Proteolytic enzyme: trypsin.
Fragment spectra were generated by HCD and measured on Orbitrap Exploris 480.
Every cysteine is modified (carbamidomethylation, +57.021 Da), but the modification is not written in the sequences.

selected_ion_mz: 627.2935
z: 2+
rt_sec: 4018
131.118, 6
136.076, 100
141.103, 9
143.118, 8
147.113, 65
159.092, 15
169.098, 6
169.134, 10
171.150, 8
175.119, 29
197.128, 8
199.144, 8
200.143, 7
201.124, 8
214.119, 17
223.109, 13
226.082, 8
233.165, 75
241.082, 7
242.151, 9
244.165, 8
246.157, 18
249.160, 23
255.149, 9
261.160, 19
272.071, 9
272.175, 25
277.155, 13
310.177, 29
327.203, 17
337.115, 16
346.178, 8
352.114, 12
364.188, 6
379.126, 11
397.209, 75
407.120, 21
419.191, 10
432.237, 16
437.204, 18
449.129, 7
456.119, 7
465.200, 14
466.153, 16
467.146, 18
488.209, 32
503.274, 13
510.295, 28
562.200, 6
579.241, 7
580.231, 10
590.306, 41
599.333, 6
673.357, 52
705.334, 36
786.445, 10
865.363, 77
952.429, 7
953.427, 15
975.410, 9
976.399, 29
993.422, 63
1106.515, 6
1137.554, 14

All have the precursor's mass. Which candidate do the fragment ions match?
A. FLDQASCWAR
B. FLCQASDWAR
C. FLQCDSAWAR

Select C (FLQCDSAWAR). Counting the matched b and y ions gives 6 for A, 7 for B and 10 for C.

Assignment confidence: 0.99
Interpreted peaks: 175.119 [y1]; 246.157 [y2]; 432.237 [y3]; 503.274 [y4]; 590.306 [y5]; 705.334 [y6]; 865.363 [y7]; 993.422 [y8]; 1106.515 [y9]; 261.160 [b2]; 975.410 [y8-H2O]; 976.399 [y8-NH3]; 488.209 [y8-H2O 2+]; 233.165 [a2]; 159.092 [imm W]